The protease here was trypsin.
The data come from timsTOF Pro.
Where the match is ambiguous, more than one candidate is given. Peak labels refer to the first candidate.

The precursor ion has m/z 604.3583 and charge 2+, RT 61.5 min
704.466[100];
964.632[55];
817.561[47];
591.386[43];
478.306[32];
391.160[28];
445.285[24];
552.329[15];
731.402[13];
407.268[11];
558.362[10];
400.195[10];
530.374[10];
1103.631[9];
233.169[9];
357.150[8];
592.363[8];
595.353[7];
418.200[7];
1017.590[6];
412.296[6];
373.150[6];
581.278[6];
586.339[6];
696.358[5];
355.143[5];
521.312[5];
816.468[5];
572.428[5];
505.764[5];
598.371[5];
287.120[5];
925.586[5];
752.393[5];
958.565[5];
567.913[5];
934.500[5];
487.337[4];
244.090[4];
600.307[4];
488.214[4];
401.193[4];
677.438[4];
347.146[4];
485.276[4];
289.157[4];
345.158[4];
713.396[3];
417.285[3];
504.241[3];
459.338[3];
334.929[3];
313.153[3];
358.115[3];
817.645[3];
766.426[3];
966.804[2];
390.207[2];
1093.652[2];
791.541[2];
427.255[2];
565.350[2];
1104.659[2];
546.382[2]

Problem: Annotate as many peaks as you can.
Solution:
- y3, 407.268
- y4, 478.306
- y5, 591.386
- y6, 704.466
- y7, 817.561
- y8, 964.632
- y9, 1093.652
- b2, 244.090
- b3, 391.160
- b4, 504.241
- b3-H2O, 373.150
- b5-NH3, 600.307
- b6-NH3, 713.396
- precursor-H2O++, 595.353

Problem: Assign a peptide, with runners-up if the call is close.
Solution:
- NEFILLAFLK (99%)

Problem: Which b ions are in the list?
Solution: b2, b3 and b4.

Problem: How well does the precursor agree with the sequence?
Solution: m/z (calc) = 604.3579; error = +0.7 ppm.

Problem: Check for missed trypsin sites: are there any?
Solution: The peptide contains none.

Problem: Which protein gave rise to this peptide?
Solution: DUF2892 domain-containing protein (SAMN05444388_10382, A0A1M7DX48), residues 47 to 56; the same sequence is also encoded elsewhere (other genes: 1).